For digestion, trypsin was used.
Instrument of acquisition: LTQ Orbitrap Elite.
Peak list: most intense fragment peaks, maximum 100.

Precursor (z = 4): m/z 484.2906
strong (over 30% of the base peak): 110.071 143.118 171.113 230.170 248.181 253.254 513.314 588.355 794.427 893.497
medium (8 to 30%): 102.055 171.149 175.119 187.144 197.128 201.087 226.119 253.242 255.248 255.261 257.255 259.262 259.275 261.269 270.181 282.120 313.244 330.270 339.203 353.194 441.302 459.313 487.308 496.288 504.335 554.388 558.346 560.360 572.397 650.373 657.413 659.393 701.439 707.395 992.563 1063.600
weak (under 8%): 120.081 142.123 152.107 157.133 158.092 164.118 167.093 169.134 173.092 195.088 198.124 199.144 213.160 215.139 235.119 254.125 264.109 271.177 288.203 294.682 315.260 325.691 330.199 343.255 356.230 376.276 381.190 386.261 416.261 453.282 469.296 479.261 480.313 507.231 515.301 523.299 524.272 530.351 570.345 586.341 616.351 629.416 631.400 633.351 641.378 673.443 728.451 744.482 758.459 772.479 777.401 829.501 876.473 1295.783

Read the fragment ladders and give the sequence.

The precursor sits at m/z 484.2906 with charge 4+, so the neutral mass is 1933.133 Da.

The y series is read from the C-terminus and starts from water plus a proton (19.018):
y1 175.119: +156.101 = R
y2 288.203: +113.084 = L/I
y3 416.261: +128.058 = Q
y4 513.314: +97.053 = P
y5 650.373: +137.059 = H
y6 707.395: +57.022 = G
y7 794.427: +87.032 = S
y8 893.497: +99.070 = V
y9 992.563: +99.066 = V
y10 1063.600: +71.037 = A
Gap from the last y ion to MH+: 870.54 = a gap that this step does not resolve

The b series goes from the N-terminus, and its starting value is a proton (1.007):
b2 215.139: +214.132 = perhaps L/I + T (order unknown)
b3 572.397: +357.258 = K(+229.16)
b4 701.439: +129.042 = E
b5 772.479: +71.040 = A

Between the cleavages of b 772.479 and y 1063.600, by the precursor mass: 99.07 = V

Putting the steps together: {214.132}K[TMT6plex]EAVAVVSGHPQLR. This is not a full sequence. L stands for leucine or isoleucine, which have the same mass.

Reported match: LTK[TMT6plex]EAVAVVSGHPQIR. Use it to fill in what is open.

214.132 = LT (calculated 214.132)
Its calculated mass is 1933.131 Da, and the precursor gives 1933.133.

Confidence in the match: 99%
Annotation: imm(E) = 102.055; imm(H) = 110.071; y1-NH3 = 158.092; y1 = 175.119; a2 = 187.144; b2-H2O = 197.128; b2 = 215.139; whole tag = 230.170; internal-SGH-H2O = 264.109; internal-VAV = 270.181; y2-NH3 = 271.177; internal-SGH = 282.120; y2 = 288.203; y5++ = 325.691; internal-PQI = 339.203; internal-VSGH = 381.190; y3 = 416.261; y4-NH3 = 496.288; y4 = 513.314; y10-H2O++ = 523.299; b3-H2O = 554.388; internal-K[TMT6plex]EA = 558.346; internal-TK[TMT6plex]E-H2O = 570.345; b3 = 572.397; internal-TK[TMT6plex]E = 588.355; y5-NH3 = 633.351; y5 = 650.373; internal-K[TMT6plex]EAV = 657.413; internal-TK[TMT6plex]EA = 659.393; a4 = 673.443; b4 = 701.439; y6 = 707.395; a5 = 744.482; b5 = 772.479; y7-NH3 = 777.401; y7 = 794.427; y8-NH3 = 876.473; y8 = 893.497; y9 = 992.563; y10 = 1063.600